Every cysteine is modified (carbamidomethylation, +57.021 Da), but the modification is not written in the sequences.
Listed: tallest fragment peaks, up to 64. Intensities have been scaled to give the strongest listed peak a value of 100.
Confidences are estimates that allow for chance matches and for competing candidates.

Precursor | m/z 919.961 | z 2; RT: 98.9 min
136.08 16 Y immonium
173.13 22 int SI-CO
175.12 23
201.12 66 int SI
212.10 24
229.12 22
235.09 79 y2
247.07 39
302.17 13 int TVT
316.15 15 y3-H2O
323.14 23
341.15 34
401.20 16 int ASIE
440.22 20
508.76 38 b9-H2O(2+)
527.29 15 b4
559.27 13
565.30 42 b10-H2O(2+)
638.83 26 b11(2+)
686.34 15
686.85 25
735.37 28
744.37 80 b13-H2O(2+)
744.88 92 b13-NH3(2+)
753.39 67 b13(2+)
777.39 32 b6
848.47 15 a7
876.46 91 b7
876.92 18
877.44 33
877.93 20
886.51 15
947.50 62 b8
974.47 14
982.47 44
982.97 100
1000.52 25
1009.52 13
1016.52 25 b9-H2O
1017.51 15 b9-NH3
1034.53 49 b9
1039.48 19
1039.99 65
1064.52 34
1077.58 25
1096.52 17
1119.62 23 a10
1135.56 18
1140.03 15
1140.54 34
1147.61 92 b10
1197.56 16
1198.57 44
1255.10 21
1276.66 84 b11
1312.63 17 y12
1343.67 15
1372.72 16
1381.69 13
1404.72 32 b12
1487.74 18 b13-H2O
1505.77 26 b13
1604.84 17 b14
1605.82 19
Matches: {"QRLESYVASIEQTVTD": 0.99}
Modified residues: none; Cleavages seen: 10 of 15; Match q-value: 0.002; Cleavage: one end was not made by the enzyme

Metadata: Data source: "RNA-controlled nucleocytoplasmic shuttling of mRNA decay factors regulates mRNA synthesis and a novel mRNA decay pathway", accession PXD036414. Organism(s): Saccharomyces cerevisiae. Sample conditions: treatment: anti-FLAG pull-down (bait Xrn1-FLAG); extract: SDS-PAGE in-gel tryptic digest. Proteolytic enzyme: trypsin. The mass spectrometer used was Q Exactive, with HCD as the fragmentation method.